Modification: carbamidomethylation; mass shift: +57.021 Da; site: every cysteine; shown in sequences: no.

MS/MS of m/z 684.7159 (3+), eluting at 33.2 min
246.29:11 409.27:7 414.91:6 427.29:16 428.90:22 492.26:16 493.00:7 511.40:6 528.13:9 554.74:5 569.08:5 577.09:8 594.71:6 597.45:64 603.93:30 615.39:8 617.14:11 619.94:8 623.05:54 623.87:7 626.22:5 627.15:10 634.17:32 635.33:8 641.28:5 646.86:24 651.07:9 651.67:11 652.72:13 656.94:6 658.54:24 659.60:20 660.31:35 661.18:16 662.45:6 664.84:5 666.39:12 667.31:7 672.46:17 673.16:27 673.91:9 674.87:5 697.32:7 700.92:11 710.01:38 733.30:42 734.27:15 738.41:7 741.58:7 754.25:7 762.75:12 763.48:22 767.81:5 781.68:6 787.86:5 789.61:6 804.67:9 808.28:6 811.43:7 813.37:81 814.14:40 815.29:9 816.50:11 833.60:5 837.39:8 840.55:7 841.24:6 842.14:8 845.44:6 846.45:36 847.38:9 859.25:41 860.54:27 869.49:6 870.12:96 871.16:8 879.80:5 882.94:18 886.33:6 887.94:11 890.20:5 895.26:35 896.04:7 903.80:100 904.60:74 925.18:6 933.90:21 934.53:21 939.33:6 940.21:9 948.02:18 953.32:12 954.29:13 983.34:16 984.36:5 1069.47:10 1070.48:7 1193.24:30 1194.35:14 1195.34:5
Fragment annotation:
y2: 246.29
b4: 427.29
y9^2: 492.26
b5: 528.13
y5: 577.09
y11^2: 597.45
b11^2: 603.93
y6-17 or y17-18^3: 617.14
y17^3: 623.05
y6: 634.17
y6 isotope: 635.33
b6-18: 641.28
y12^2: 646.86
b12^2: 660.31
y13^2: 697.32
b13-18^2: 700.92
b13^2: 710.01
y7: 733.30
y7 isotope: 734.27
b14^2: 738.41
y14^2: 762.75
y15^2: 813.37
y8 or b16^2: 846.45
b8: 859.25
y16^2: 870.12
b17^2: 903.80
y17^2: 933.90
b18^2: 953.32
y9: 983.34
y9 isotope: 984.36
b10: 1069.47
b10 isotope: 1070.48
Peptide: GQKLTMTVPIHLVGSEDVK
Confidence in the match: confident
Also possible: nothing close
Modified residues: none
Elemental formula: C90H154N24O28S
Bond coverage: 14 of 18
Protein's organism: Trichococcus patagoniensis
Observed mass: 2051.126 Da

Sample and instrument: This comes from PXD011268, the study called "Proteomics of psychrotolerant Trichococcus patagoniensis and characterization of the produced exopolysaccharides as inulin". Species: Trichococcus patagoniensis. The digesting enzyme was trypsin. MS/MS on LTQ Orbitrap, fragmentation by CID. MS2 resolution: low (0.5 m/z tolerance).